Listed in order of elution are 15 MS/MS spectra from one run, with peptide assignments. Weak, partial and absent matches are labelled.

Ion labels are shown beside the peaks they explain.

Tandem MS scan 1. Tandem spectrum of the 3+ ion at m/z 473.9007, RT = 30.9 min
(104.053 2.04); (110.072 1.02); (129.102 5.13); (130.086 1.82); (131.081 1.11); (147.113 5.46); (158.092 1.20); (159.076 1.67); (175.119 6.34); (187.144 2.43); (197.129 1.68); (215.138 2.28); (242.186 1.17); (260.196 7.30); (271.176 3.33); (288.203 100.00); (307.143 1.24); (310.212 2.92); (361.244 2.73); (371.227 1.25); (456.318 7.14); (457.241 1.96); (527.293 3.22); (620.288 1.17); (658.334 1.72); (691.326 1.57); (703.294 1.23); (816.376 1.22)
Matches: none found

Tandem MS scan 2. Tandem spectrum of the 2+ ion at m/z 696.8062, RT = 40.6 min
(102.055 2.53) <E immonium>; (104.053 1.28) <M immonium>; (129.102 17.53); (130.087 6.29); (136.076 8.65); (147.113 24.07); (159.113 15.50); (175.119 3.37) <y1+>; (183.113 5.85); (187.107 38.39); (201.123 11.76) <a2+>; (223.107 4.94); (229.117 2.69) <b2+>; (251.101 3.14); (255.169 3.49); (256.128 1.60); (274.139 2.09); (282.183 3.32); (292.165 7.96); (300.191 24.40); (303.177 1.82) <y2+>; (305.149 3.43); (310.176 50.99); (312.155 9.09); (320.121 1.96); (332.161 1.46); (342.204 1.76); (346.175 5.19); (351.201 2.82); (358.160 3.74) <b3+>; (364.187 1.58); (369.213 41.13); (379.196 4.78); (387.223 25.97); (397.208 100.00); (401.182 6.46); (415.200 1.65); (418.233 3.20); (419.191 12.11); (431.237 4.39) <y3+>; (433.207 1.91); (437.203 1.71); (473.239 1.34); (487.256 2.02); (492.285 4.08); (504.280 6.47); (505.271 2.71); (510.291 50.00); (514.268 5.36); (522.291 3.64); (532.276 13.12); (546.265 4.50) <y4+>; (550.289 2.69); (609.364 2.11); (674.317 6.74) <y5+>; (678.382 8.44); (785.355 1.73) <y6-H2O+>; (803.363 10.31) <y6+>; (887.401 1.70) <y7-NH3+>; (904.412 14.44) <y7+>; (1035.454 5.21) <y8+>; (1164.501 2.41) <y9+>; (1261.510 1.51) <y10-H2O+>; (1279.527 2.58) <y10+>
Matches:
- LS[+27.9949]EMTEQDQQR - 25%
- [+27.9949]-LSEMTEQDQQR - 10%
The doubt is over which residue is modified.

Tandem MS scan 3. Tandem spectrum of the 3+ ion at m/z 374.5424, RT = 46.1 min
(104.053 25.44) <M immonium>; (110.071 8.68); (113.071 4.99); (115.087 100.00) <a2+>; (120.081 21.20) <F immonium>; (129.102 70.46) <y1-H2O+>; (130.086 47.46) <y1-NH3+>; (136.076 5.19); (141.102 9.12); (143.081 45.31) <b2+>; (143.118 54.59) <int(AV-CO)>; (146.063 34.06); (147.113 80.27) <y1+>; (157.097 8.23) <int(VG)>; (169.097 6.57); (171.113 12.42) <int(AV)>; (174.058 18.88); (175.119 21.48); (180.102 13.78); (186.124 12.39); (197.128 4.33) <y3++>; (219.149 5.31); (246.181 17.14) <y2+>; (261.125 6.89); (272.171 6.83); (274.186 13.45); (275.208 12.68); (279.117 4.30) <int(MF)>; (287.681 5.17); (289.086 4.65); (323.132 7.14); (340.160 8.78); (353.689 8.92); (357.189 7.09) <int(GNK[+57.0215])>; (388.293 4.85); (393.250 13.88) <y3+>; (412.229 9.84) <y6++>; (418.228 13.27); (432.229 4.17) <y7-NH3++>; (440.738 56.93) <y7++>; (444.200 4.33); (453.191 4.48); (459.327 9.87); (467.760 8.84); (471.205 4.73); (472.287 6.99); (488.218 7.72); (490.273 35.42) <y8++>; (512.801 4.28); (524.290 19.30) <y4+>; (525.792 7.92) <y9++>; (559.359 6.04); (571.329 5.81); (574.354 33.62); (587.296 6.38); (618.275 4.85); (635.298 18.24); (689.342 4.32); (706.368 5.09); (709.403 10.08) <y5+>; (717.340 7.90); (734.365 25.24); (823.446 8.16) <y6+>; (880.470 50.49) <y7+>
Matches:
- AAVGNK[+57.0215]MFVK - 75%

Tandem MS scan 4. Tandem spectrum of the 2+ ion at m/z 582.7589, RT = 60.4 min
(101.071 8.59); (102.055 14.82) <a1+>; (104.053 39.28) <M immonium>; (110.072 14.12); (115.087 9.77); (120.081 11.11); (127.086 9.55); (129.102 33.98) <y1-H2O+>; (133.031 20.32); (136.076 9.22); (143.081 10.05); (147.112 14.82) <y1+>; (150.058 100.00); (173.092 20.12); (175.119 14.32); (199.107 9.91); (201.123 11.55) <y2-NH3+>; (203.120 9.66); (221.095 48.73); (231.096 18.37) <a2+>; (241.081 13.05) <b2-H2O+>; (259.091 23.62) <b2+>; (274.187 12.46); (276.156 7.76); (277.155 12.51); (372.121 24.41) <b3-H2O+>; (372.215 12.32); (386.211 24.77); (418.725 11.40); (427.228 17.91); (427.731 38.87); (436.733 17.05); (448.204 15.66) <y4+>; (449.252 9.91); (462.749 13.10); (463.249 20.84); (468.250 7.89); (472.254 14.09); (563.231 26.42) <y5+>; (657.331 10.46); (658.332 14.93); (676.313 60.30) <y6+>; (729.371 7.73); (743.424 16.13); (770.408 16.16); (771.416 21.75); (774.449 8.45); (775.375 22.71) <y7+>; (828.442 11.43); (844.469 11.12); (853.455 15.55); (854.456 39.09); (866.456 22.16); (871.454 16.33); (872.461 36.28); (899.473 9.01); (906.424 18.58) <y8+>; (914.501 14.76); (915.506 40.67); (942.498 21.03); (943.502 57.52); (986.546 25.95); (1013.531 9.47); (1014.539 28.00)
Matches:
- EEMVLDDS[+27.9949]AK - 90%
Error: +1.4 ppm
Matched intensity: 26%
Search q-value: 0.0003
Source protein: Sarcoplasmic/endoplasmic reticulum calcium ATPase 1 (Atp2a1, Q8R429)

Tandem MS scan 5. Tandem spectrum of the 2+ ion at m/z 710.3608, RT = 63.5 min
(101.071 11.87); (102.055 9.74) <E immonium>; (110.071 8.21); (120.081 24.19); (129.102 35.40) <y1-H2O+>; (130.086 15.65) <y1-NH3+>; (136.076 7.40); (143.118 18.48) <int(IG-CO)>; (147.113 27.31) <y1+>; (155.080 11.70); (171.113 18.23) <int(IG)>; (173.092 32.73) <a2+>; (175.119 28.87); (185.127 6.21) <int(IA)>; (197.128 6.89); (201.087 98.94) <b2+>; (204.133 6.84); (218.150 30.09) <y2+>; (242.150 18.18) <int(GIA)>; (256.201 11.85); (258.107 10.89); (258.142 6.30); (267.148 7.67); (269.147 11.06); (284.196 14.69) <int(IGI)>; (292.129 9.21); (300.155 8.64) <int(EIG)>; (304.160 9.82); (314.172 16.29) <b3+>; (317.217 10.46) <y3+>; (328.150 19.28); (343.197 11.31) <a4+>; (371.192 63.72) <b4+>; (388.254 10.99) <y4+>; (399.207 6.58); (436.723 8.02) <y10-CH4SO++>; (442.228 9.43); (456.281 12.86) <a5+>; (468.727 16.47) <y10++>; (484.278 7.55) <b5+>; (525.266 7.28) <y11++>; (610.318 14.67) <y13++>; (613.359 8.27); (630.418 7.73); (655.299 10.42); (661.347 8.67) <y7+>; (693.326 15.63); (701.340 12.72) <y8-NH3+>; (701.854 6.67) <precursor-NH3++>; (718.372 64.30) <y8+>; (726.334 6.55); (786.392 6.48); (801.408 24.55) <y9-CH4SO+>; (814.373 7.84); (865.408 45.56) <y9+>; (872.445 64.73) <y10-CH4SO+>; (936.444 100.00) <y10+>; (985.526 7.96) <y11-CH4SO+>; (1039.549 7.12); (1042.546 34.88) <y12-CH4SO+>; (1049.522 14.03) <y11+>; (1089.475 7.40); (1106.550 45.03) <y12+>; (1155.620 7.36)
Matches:
- AEIGIAM[+15.9949]GS[+27.9949]GTAVAK - 55%
- AEIGIAM[+15.9949]GSGT[+27.9949]AVAK - 30%
The doubt is over which residue is modified.

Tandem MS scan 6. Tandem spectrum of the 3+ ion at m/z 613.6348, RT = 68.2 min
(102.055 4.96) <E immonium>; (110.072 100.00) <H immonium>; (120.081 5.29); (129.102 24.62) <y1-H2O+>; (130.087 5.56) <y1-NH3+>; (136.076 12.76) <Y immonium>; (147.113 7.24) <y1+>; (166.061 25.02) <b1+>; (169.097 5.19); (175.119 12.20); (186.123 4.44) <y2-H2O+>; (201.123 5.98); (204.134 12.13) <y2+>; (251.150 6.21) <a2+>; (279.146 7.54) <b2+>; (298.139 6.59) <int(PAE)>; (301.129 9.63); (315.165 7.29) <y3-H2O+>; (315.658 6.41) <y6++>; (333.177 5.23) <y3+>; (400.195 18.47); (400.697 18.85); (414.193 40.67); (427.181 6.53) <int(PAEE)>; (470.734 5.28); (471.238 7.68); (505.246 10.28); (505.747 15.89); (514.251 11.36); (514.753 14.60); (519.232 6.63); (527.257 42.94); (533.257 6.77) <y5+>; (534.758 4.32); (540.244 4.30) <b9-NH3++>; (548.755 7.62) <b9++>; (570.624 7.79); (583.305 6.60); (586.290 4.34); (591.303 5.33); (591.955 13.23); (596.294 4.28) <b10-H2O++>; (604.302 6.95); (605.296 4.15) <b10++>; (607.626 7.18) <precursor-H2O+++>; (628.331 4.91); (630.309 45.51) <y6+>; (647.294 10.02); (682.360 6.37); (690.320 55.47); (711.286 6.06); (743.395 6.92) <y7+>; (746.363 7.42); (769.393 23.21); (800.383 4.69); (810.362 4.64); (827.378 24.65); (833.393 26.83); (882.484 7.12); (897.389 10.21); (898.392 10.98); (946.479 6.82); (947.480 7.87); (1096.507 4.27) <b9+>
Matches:
- [+27.9949]-HLEKYGPNELPAEEGK - 75%

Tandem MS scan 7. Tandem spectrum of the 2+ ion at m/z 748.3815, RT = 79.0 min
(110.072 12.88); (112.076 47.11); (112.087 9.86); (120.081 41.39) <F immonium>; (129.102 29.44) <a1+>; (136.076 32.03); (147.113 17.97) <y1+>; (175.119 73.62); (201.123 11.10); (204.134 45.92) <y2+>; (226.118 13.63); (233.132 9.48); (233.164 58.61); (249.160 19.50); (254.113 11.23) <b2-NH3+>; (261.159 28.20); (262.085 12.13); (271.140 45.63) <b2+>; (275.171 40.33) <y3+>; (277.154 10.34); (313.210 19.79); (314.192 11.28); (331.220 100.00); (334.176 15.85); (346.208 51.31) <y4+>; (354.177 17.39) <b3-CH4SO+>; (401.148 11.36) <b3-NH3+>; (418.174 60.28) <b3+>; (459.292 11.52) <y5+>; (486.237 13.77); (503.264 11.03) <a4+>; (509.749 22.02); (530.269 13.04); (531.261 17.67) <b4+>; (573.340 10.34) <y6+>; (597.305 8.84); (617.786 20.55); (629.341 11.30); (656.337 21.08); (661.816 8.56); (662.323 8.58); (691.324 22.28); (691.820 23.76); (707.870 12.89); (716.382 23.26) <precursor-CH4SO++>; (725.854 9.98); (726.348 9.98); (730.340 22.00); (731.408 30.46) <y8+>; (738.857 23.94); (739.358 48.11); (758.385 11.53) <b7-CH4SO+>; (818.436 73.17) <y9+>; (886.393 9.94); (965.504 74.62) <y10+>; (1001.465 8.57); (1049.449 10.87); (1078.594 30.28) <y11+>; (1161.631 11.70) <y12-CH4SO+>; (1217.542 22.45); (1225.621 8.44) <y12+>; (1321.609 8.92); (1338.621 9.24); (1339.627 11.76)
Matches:
- K[+27.9949]NM[+15.9949]LFSGTNIAAGK - 70%
- [+27.9949]-KNM[+15.9949]LFSGTNIAAGK - 15%
The doubt is over which residue is modified.

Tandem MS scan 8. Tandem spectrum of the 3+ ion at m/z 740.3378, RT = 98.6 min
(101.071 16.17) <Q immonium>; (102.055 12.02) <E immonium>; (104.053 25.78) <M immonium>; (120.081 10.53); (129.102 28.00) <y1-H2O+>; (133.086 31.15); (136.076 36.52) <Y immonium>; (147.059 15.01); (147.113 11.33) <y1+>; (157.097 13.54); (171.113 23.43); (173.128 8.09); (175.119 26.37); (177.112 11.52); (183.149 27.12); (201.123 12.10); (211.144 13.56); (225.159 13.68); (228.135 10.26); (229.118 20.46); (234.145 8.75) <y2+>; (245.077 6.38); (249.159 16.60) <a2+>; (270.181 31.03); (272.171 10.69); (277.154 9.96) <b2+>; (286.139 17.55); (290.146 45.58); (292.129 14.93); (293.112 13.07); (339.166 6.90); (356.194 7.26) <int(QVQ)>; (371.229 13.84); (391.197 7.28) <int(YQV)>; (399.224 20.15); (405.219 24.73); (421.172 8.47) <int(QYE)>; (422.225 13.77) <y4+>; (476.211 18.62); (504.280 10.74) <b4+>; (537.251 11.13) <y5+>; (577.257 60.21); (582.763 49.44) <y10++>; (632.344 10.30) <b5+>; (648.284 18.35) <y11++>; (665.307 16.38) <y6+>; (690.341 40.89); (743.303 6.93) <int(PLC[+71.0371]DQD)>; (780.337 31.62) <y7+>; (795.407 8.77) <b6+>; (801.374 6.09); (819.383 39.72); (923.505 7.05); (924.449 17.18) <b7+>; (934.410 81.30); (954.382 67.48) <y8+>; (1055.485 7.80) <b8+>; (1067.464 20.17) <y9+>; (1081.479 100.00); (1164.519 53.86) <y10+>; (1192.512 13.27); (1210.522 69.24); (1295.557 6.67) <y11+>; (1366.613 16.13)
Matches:
- LYQVQYEMPLC[+71.0371]DQDSTSK - 90%
Error: -0.3 ppm
Matched intensity: 38%
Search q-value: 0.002
Source protein: Synaptophysin-like protein 2 (Sypl2, O89104)

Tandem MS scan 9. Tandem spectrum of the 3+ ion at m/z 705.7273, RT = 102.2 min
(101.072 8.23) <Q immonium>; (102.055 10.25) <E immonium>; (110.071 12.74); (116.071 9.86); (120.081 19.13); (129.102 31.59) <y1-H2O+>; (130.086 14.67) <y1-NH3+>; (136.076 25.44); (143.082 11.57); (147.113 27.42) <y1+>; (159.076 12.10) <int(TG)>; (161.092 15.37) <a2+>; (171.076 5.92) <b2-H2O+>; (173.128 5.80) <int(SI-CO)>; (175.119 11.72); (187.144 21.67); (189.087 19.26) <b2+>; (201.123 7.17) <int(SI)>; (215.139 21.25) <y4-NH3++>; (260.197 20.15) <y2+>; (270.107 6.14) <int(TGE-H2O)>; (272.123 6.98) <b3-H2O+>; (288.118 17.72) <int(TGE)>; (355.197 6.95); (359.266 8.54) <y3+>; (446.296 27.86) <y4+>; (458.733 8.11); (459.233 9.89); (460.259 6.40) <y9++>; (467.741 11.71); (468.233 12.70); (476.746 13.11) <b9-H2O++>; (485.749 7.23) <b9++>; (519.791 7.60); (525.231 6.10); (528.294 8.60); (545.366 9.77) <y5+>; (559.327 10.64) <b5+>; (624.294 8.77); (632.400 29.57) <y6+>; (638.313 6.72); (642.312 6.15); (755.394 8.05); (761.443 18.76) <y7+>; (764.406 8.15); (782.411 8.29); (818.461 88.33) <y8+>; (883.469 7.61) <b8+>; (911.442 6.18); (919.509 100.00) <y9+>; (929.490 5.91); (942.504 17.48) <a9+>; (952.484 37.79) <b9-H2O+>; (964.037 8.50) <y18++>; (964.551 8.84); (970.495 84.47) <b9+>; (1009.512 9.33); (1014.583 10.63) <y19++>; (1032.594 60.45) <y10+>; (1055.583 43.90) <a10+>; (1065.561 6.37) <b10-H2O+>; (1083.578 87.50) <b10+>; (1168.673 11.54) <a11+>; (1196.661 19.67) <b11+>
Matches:
- STTLRVD[-18.0106]QSILTGESVSVIK - 80%
- STT[-18.0106]LRVDQSILTGESVSVIK - 5%
The doubt is over which residue is modified.

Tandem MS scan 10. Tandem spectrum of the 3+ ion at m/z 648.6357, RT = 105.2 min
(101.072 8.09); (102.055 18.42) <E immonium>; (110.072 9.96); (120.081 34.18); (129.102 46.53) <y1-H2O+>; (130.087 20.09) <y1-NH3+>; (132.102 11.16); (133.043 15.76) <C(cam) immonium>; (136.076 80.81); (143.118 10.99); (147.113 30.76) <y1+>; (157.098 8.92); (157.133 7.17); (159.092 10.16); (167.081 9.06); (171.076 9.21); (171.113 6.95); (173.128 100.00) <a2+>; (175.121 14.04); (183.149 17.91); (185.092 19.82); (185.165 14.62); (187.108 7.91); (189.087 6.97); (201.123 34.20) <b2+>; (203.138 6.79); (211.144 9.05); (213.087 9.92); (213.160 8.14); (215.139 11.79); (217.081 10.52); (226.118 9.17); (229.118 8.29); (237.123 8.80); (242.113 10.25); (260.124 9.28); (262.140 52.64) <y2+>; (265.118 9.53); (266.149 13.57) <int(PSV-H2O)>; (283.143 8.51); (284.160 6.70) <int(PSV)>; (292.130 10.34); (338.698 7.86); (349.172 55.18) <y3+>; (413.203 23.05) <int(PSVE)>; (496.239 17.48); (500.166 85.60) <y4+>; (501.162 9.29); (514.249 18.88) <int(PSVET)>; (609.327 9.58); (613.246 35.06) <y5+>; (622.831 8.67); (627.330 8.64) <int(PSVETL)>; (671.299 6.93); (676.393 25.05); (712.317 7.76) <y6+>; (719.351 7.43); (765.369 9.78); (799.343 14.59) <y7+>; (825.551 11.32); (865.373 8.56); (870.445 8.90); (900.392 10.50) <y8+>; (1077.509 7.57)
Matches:
- SLPSVETLGC[+57.0215]TSVIC[+47.9847]SDK - 85%
- SLPSEVTLGC[+57.0215]TSVIC[+47.9847]SDK - 5%
Two adjacent residues could be the other way round.
Error: -0.6 ppm
Matched intensity: 52%
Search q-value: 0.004

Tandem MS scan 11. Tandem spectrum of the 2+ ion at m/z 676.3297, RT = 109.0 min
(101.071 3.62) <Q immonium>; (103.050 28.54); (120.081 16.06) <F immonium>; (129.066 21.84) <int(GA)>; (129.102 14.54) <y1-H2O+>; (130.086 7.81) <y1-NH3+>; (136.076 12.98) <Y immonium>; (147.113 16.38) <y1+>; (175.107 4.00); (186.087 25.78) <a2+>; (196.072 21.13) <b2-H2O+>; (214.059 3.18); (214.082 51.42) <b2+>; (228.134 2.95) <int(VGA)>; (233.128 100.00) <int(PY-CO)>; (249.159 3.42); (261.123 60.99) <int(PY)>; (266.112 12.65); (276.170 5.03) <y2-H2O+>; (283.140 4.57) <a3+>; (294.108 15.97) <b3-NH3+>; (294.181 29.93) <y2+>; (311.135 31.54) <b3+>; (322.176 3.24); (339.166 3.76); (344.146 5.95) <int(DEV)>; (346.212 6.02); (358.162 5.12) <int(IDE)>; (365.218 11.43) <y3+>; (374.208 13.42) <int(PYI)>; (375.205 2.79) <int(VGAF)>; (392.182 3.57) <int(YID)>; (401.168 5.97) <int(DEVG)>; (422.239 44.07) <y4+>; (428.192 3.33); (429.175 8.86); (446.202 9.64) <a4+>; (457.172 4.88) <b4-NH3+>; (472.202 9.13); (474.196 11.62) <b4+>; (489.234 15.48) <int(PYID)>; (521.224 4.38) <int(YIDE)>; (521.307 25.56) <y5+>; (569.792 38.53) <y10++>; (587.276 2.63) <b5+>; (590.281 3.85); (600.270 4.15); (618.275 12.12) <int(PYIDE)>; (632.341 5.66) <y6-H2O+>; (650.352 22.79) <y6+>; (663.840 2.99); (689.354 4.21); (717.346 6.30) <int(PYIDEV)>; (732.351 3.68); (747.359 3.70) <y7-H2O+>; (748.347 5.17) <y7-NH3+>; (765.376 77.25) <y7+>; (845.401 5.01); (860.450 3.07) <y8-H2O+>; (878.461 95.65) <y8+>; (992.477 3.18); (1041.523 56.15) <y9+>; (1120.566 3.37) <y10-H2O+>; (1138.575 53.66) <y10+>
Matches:
- [+27.9949]-GQPYIDEVGAFK - 75%

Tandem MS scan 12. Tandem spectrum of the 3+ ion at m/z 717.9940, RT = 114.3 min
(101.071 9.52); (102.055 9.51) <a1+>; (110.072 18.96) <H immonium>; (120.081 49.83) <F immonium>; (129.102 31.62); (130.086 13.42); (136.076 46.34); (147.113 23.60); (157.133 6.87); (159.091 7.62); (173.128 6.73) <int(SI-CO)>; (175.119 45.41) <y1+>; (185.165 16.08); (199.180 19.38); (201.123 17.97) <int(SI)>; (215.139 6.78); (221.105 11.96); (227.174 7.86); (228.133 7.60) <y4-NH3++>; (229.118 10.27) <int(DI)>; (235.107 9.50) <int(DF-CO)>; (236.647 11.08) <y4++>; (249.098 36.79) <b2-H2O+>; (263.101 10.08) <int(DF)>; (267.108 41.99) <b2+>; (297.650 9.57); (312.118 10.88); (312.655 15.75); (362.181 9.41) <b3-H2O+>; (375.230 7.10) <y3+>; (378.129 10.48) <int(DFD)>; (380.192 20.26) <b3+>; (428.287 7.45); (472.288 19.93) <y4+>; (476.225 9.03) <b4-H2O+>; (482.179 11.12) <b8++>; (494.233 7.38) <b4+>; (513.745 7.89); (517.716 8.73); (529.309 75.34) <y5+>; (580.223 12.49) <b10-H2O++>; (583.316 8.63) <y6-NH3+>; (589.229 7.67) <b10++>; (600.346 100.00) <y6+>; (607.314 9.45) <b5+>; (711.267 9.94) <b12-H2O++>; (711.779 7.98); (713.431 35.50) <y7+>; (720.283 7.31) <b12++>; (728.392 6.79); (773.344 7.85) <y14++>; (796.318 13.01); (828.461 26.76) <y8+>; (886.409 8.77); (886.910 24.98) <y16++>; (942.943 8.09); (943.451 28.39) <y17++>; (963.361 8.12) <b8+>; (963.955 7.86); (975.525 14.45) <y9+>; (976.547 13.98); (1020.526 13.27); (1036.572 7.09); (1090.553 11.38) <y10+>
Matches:
- EHINLGC[+57.0215]DVDFDIAGPSIR plus an aluminium ion in place of three protons (+23.958 Da), site not determined - 90%
Source protein: Non-selective voltage-gated ion channel VDAC1 (Vdac1, Q60932)

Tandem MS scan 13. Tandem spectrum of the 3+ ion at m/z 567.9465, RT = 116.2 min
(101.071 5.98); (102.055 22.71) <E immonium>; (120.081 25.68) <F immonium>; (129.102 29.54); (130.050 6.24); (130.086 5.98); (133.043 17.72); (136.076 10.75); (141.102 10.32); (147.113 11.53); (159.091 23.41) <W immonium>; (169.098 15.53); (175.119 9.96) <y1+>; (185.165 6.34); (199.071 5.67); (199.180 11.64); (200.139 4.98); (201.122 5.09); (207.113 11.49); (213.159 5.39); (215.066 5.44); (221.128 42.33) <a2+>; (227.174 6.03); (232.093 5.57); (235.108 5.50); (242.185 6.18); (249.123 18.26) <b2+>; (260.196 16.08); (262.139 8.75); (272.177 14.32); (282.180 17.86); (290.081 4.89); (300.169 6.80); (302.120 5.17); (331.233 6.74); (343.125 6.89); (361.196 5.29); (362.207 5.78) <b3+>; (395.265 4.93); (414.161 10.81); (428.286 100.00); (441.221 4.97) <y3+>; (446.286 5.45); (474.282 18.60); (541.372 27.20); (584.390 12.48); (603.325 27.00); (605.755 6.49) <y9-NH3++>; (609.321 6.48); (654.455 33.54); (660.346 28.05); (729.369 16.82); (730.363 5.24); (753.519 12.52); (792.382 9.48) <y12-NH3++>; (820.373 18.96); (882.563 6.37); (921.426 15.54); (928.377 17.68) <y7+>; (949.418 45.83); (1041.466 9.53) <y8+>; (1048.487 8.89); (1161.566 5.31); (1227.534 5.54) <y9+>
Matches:
- TFLIWINEEDHT[+27.9949]R - 75%

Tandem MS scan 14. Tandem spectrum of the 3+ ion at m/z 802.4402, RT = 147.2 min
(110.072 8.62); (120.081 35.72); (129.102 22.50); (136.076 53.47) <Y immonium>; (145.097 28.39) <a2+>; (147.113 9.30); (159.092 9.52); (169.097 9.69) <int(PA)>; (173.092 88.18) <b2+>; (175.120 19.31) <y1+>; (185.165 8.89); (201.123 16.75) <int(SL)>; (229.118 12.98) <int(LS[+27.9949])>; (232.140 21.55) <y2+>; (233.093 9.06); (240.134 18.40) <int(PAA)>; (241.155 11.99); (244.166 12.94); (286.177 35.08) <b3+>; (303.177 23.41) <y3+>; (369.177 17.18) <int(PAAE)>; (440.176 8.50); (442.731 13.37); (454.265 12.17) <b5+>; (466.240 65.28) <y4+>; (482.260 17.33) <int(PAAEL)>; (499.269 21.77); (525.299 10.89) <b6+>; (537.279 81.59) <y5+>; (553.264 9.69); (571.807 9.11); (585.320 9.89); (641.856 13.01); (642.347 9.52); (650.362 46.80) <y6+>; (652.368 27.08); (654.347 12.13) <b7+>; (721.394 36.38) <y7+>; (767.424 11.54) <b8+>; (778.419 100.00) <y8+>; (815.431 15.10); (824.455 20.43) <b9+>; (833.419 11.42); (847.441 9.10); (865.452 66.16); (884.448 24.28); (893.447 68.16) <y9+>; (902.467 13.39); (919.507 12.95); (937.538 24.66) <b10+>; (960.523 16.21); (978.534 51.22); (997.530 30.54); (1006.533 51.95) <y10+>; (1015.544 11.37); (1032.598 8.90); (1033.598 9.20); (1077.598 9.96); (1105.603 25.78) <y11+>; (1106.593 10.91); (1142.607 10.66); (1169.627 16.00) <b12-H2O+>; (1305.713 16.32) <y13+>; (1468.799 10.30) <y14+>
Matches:
- TALPAAELGLYSLVLS[+27.9949]GALAYAGR - 50%
- TALPAAELGLYS[+27.9949]LVLSGALAYAGR - 20%
The doubt is over which residue is modified.

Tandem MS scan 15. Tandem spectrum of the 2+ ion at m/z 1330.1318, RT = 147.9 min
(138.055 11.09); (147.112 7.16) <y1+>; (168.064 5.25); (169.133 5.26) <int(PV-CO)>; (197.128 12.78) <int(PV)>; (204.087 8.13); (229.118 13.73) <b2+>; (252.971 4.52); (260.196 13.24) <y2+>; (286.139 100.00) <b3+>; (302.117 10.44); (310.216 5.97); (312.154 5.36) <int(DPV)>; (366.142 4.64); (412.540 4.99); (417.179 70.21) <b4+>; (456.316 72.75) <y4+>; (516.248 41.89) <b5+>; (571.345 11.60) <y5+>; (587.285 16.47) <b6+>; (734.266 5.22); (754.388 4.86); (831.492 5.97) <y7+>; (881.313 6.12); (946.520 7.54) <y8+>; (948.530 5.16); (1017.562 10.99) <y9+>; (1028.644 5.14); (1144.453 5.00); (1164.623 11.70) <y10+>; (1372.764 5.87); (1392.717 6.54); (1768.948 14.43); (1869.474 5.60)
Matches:
- [+27.9949]-TVGMVAGDEESYEVFADLFDPVIK - 90%
Error: +3.0 ppm
Matched intensity: 77%
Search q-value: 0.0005
Source protein: Creatine kinase S-type, mitochondrial (Ckmt2, Q6P8J7)

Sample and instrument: Sample organism: Mus musculus. Conditions of this sample: genotype: wild type; material: skeletal muscle; extract: integral membrane fraction (carbonate-extracted); time: adult. Digestion: trypsin.